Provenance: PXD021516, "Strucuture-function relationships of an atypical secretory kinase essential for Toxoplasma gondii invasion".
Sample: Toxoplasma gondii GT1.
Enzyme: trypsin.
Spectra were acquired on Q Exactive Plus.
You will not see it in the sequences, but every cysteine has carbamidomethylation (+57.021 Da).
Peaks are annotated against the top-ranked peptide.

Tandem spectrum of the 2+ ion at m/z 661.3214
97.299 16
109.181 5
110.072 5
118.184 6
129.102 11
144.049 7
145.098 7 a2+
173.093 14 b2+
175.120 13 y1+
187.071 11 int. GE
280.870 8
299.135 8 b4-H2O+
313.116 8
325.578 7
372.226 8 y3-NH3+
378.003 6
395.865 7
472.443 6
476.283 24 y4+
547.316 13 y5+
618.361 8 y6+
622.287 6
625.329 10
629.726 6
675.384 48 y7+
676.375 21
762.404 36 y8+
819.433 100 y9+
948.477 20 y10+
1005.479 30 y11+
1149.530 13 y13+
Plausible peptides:
* ATGSGEGSGAASTLR | confident
Modified residues: none
Elemental formula: C51H88N18O23
Monoisotopic mass: 1320.6270 Da
Precursor mass error: +1.0 ppm
Share of listed intensity explained: 72%
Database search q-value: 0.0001
Taxon: Toxoplasma gondii
Precursor neutral mass: 1320.628 Da
Stretches of unproven order: A1-T2, G3-S4, S12-L14